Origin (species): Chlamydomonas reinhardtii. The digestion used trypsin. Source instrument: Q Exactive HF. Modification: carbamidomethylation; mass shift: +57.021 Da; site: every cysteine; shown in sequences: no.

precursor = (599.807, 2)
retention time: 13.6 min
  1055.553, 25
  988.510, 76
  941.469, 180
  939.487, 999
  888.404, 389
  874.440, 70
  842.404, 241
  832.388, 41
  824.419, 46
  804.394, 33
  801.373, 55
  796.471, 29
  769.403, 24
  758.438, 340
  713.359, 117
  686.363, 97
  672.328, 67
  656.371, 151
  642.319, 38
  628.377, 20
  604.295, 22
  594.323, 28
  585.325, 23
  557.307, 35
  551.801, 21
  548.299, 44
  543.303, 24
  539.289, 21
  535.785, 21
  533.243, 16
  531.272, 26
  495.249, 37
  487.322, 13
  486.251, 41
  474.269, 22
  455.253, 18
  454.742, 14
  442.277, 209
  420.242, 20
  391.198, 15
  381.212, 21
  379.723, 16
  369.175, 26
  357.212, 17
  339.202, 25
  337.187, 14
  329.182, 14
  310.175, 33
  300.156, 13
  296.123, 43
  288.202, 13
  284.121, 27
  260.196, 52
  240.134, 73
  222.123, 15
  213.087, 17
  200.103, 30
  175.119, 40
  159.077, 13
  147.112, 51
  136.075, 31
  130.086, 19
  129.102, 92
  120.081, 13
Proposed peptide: EKVEANFAYK, probability 99%
Modified residues: none; Molecular formula: C55H83N13O17; Calculated mass: 1197.6030 Da; Backbone bonds with an ion: 7 of 9; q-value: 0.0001; Source protein: ATP synthase epsilon chain, chloroplastic (atpE, P07891); Residues: 117-126; Organism: Chlamydomonas reinhardtii; Order taken from the database: E1-K2, N6-F7
Peak assignments: 120.08 immonium F; 129.10 y(1)-H2O; 130.09 y(1)-NH3; 136.08 immonium Y; 147.11 y(1); 240.13 b(2)-H2O; 300.16 VEA internal; 310.18 y(2); 339.20 b(3)-H2O; 357.21 b(3); 381.21 y(3); 486.25 b(4); 642.32 y(5); 713.36 y(6); 801.37 b(7)-NH3; 842.40 y(7); 941.47 y(8)